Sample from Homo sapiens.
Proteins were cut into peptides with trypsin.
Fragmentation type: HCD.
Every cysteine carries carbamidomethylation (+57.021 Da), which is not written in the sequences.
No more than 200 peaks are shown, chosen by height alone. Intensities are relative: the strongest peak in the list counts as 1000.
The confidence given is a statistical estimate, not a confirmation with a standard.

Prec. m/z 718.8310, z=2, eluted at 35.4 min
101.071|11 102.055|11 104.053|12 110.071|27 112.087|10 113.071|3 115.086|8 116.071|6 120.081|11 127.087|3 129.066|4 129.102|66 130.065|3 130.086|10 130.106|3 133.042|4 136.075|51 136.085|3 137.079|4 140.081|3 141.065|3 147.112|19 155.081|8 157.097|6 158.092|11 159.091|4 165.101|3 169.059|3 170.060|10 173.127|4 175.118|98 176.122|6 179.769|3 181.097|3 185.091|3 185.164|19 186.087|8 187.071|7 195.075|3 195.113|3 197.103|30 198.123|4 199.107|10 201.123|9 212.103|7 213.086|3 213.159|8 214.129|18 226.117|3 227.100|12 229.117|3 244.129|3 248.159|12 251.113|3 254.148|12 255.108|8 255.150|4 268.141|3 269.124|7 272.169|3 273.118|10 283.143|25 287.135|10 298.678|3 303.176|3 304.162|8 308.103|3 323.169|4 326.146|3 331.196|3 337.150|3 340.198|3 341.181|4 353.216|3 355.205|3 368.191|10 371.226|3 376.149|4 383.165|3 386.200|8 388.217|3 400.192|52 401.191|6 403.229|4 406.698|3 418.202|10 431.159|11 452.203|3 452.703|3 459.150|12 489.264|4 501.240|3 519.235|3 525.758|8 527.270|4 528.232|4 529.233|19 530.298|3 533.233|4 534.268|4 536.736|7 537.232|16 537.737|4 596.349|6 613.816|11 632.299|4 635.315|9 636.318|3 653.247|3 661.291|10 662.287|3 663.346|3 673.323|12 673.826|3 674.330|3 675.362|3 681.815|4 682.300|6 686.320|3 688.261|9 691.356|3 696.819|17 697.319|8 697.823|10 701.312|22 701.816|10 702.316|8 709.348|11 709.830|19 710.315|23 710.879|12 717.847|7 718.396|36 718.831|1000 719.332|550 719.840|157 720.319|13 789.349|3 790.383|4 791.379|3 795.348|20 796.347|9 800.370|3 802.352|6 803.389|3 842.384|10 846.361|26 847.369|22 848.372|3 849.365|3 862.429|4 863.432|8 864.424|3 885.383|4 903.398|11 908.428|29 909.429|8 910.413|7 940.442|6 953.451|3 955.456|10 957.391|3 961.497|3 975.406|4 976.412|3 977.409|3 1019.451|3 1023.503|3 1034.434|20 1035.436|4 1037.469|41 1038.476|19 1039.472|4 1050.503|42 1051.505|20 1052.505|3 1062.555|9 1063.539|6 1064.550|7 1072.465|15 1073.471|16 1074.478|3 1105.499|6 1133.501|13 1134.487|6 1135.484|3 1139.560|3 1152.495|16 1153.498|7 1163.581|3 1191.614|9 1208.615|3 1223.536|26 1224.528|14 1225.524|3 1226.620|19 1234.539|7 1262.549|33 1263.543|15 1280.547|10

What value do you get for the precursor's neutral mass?
The value is 1435.647 Da, the product of (m/z − 1.00728) and 2.

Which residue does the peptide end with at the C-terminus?
Arginine, i.e. R.

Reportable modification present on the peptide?
Negative.

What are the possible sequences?
GRADELCTMVER
Estimated confidence: good, 90%
Could also be: n/a

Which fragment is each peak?
175.118 = y1, 304.162 = y2, 403.229 = y3, 534.268 = y4, 635.315 = y5, 795.348 = y6, 908.428 = y7, 1037.469 = y8, 519.235 = y8^2, 1152.495 = y9, 1223.536 = y10, 214.129 = b2, 400.192 = b4, 529.233 = b5, 802.352 = b7, 903.398 = b8, 452.203 = b8^2, 1034.434 = b9, 1133.501 = b10, 1262.549 = b11, 158.092 = y1-17, 287.135 = y2-17, 386.200 = y3-17, 1019.451 = y8-18, 1134.487 = y9-18, 681.815 = y11-17^2, 197.103 = b2-17, 268.141 = b3-17, 383.165 = b4-17, 885.383 = b8-18, 501.240 = a5, 709.830 = precursor-18^2, 710.315 = precursor-17^2, 718.831 = precursor^2, 102.055 = E immonium, 104.053 = M immonium, 112.087 = R-17 immonium, 133.042 = C(cam) immonium, 176.122 = y1+i, 452.703 = b8^2+i, 636.318 = y5+i, 719.332 = precursor^2+i, 719.840 = precursor^2+2i, 796.347 = y6+i, 909.429 = y7+i, 1035.436 = b9+i, 1038.476 = y8+i, 1039.472 = y8+2i, 1135.484 = y9-18+i, 1153.498 = y9+i, 1263.543 = b11+i